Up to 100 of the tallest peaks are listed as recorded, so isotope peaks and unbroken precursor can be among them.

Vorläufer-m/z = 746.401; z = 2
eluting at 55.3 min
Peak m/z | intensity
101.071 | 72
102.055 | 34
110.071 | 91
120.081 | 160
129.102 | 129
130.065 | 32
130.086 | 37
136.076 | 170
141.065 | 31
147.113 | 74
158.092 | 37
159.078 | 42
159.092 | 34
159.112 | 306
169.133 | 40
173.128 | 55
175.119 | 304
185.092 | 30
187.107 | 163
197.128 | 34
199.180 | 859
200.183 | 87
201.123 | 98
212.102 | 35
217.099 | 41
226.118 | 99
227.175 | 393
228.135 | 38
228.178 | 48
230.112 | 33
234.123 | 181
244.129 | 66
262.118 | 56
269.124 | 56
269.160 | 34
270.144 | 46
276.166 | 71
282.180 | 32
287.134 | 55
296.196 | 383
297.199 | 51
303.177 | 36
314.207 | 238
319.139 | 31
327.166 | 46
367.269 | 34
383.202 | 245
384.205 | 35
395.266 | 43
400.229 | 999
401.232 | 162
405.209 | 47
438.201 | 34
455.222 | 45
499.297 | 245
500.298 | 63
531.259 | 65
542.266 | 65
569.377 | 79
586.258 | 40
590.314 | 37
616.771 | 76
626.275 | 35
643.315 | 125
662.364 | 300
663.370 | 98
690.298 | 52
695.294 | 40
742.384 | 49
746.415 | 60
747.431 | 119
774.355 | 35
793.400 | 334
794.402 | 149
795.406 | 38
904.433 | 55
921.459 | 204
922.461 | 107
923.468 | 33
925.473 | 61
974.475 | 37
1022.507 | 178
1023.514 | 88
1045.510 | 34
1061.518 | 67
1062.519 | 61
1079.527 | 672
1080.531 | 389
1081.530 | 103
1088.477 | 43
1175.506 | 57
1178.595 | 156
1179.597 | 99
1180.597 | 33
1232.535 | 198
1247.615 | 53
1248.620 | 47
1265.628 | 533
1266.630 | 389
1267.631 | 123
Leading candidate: LISVGTQMYVPQR - 99%
Elemental formula: C66H110N18O19S | Calculated mass: 1490.7915 Da | Intensity explained: 79% | Bonds covered: 11 of 12 | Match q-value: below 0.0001
Fragment ions:
m/z 175.119: y1
m/z 303.177: y2
m/z 400.229: y3
m/z 499.297: y4
m/z 662.364: y5
m/z 793.400: y6
m/z 921.459: y7
m/z 1022.507: y8
m/z 1079.527: y9
m/z 1178.595: y10
m/z 1265.628: y11
m/z 227.175: b2
m/z 314.207: b3
m/z 158.092: y1-NH3
m/z 383.202: y3-NH3
m/z 904.433: y7-NH3
m/z 1061.518: y9-H2O
m/z 531.259: y9-H2O^2
m/z 1247.615: y11-H2O
m/z 296.196: b3-H2O
m/z 395.266: b4-H2O
m/z 199.180: a2
m/z 141.065: internal-GT-H2O
m/z 159.078: internal-GT
m/z 159.112: internal-SV-CO
m/z 169.133: internal-VP-CO
m/z 173.128: internal-IS-CO
m/z 187.107: internal-SV
m/z 197.128: internal-VP
m/z 201.123: internal-IS
m/z 212.102: internal-TQ-H2O
m/z 226.118: internal-PQ
m/z 230.112: internal-TQ
m/z 244.129: internal-SVG
m/z 269.124: internal-GTQ-H2O
m/z 287.134: internal-GTQ
m/z 101.071: Q immonium
m/z 136.076: Y immonium
m/z 200.183: a2 iso1
m/z 228.178: b2 iso1
m/z 297.199: b3-H2O iso1
m/z 384.205: y3-NH3 iso1
m/z 401.232: y3 iso1
m/z 500.298: y4 iso1
m/z 663.370: y5 iso1
m/z 794.402: y6 iso1
m/z 795.406: y6 iso2
m/z 922.461: y7 iso1
m/z 923.468: y7 iso2
m/z 1023.514: y8 iso1
m/z 1062.519: y9-H2O iso1
m/z 1080.531: y9 iso1
m/z 1081.530: y9 iso2
m/z 1179.597: y10 iso1
m/z 1180.597: y10 iso2
m/z 1248.620: y11-H2O iso1
m/z 1266.630: y11 iso1
m/z 1267.631: y11 iso2

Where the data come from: The sample derives from Drosophila melanogaster. Digestion of the proteins employed trypsin. For these measurements the instrument was Q Exactive and fragmentation was done by HCD.